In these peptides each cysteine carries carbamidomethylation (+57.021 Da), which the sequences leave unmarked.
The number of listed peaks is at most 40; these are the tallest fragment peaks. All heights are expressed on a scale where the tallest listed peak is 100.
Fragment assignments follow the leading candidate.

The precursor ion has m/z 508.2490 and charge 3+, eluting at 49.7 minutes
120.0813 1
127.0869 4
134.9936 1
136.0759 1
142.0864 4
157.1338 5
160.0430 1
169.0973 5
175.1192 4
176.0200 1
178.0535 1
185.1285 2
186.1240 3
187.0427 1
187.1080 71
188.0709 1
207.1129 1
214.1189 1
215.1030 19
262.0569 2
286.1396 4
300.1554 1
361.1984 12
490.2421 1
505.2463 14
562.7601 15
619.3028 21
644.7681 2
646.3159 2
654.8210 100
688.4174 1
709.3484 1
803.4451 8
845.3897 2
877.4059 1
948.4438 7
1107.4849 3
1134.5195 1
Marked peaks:
175.1192 → y1 +R
361.1984 → y2 +W
490.2421 → y3 +E
505.2463 → y7^2+
562.7601 → y8^2+ +D
619.3028 → y9^2+ +I
654.8210 → y10^2+ +A
215.1030 → b2 +DV
286.1396 → b3 +A
845.3897 → y6-NH3
1107.4849 → y8-NH3
187.1080 → a2
157.1338 → internal-AI-CO
185.1285 → internal-AI
300.1554 → internal-AID
120.0813 → immonium F
Best match: DVAIDFSREEWR
Probability correct: 99%
Modifications: none
Calculated monoisotopic mass: 1521.7212 Da
Error: +2.6 ppm
Share of listed intensity explained: 84%
Backbone bonds with an ion: 7 of 11
Measured neutral mass: 1521.725 Da
Order not shown by the fragments: D1-V2, F6-E9

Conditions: Biological source: Homo sapiens. The enzyme used for digestion was trypsin. The peptide ions were fragmented by HCD.